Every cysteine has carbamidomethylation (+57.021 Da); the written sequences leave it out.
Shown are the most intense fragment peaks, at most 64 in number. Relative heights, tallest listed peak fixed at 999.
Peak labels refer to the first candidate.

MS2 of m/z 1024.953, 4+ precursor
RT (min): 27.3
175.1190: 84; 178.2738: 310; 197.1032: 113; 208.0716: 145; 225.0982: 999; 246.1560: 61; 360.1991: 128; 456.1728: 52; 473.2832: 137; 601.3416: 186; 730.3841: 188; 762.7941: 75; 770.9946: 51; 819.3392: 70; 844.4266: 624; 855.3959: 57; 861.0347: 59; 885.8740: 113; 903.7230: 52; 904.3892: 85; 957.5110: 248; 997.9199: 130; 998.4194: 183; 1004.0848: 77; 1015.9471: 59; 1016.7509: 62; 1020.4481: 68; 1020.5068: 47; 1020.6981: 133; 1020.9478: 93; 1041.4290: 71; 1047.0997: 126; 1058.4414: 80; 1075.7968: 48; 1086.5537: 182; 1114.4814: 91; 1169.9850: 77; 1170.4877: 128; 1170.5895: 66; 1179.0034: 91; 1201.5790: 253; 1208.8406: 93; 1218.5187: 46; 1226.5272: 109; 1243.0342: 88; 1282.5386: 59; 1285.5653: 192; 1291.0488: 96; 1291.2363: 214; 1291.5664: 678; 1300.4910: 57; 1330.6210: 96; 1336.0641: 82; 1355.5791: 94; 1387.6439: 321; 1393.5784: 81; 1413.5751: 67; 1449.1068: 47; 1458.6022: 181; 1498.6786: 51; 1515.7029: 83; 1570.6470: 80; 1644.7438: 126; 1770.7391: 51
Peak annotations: y1 175.1190 | a2 197.1032 | b2 225.0982 | y2 246.1560 | y3 360.1991 | internal PEND 456.1728 | y4 473.2832 | y5 601.3416 | y6 730.3841 | b13^2+ 762.7941 | b14^2+ 819.3392 | y7 844.4266 | b23^3+ 861.0347 | b24^3+ 903.7230 | y8 957.5110 | b17^2+ 997.9199 | b17^2+ isotope 998.4194 | b27^3+ 1004.0848 | precursor-17^4+ 1020.4481 | precursor-17^4+ isotope 1020.6981 | precursor-17^4+ 2nd isotope 1020.9478 | b28^3+ 1047.0997 | y9 1086.5537 | b21^2+ 1169.9850 | b21^2+ isotope 1170.4877 | y10 1201.5790 | b22^2+ 1226.5272 | b23-17^2+ 1282.5386 | b23^2+ 1291.0488 | y34^3+ 1291.2363 | y34^3+ isotope 1291.5664 | y11 1330.6210 | y12 1387.6439 | y13-17 1498.6786 | y13 1515.7029 | y14 1644.7438
ID: SHPENDEDREGEELKNN(deam)GESAIEQGEDEINEQLNAR at M+1 (75%); SHPENDEDREGEELKN(deam)NGESAIEQGEDEINEQLNAR at M+1 (10%)
From protein: DNA replication licensing factor MCM2 (MCM2, P29469)

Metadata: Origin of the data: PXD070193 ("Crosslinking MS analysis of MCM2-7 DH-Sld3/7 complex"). The sample analysed here came from Saccharomyces cerevisiae. Crosslinking mass spectrometry was used to check the 3D organisation of the phosphorylated MCM2-7 double hexamer bound to Sld3-Sld7, especially the flexible Sld3/7 regions, in support of cryo-EM models. A single BS3-crosslinked preparation was digested and fractionated by size exclusion chromatography, and each fraction was analysed by LC-MS/MS, with some fractions injected twice. The sample: run type: fraction series; material: purified MCM2-7 double hexamer-Sld3/Sld7 protein complex; treatment: BS3 crosslinking; dose: 5 mM BS3; extract: tryptic peptides, size exclusion enriched crosslinked peptides; fraction: SEC fraction 6. Proteins were proteolysed with trypsin. Measured on Orbitrap Fusion Lumos.